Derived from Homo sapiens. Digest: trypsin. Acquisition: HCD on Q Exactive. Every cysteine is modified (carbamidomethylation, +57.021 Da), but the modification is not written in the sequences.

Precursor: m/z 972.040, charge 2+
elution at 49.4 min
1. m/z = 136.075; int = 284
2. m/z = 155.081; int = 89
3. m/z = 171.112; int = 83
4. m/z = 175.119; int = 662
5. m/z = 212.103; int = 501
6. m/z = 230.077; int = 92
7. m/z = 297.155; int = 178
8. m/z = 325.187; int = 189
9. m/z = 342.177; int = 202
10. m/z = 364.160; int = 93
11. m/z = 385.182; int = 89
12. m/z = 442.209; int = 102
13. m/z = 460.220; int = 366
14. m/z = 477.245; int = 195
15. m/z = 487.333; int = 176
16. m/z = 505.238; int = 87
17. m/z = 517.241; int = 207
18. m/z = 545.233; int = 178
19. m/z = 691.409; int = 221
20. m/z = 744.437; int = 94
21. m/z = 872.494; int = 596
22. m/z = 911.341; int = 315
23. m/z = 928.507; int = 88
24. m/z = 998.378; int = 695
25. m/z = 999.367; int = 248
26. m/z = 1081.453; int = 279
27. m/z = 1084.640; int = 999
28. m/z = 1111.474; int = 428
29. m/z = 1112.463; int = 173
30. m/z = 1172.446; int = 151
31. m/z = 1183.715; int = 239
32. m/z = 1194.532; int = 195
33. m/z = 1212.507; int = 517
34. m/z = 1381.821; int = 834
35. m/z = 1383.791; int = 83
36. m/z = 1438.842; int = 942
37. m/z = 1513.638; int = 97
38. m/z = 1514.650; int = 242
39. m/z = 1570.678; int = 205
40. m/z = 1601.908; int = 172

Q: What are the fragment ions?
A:
- 175.119: y1 +R
- 487.333: y4 +ALK
- 744.437: y6 +QE
- 872.494: y7 +Q
- 1084.640: y9 +LV
- 1183.715: y10 +V
- 1381.821: y12 +PT
- 691.409: y12 2+
- 1438.842: y13 +G
- 1601.908: y14 +Y
- 171.112: b2 +LG
- 342.177: b4 +GN
- 505.238: b5 +Y
- 545.233: b6-NH3
- 477.245: a5
- 155.081: int. GP
- 136.075: Y immonium

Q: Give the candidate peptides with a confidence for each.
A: LGGNYGPTVLVQQEALKR, probability 0.99

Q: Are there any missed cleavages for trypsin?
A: 1 left uncut: after K17.